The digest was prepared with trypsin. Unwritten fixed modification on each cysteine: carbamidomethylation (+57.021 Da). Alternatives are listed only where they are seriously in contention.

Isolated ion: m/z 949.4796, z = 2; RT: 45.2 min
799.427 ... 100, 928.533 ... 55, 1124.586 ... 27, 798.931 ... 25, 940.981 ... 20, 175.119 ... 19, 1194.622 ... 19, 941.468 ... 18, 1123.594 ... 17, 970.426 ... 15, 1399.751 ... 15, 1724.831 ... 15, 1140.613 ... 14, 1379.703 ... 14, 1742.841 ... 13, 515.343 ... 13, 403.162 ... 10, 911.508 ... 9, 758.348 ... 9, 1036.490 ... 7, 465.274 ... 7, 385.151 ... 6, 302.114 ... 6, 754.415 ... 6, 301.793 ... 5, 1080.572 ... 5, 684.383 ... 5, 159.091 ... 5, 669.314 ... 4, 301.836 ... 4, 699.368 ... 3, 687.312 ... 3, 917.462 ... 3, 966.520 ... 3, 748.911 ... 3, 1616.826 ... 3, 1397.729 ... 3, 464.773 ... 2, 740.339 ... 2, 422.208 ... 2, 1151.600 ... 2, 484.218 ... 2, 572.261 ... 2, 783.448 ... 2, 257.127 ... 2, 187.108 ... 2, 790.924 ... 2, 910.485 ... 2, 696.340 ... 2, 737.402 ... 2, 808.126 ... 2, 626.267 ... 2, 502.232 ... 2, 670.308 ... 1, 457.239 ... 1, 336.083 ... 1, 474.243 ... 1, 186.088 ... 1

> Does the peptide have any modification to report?
None to report.

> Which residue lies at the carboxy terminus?
R, that is, arginine.

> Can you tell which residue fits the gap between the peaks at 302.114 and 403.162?
That is a gap of 101.048, so it matches threonine (T) (residue mass 101.048).

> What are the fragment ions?
159.091 [imm W], 175.119 [y1], 186.088 [int GQ], 257.127 [int GQA], 302.114 [b2], 385.151 [b3-H2O], 403.162 [b3], 464.773 [y8^2], 484.218 [b4-H2O], 502.232 [b4], 515.343 [y4], 684.383 [y6-NH3], 687.312 [b6], 740.339 [b7-H2O], 758.348 [b7], 783.448 [y7-NH3], 798.931 [y15^2], 911.508 [y8-NH3], 928.533 [y8], 970.426 [b9], 1123.594 [y10-NH3], 1140.613 [y10], 1194.622 [y11-NH3], 1379.703 [y13-NH3]

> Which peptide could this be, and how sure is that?
1. WDTVGQAPDQVGEALRR (0.99)

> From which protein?
G domain-containing protein (SMACR_05289, A0A8S8ZJY5), residues 91 to 107.

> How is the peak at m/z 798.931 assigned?
m/z 798.931 is assigned as y15^2, that is, the last 15 residues (TVGQAPDQVGEALRR), charge 2+.

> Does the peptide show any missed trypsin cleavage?
1 found, after R16.

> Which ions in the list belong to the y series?
y1, y4, y8, y10 and y15.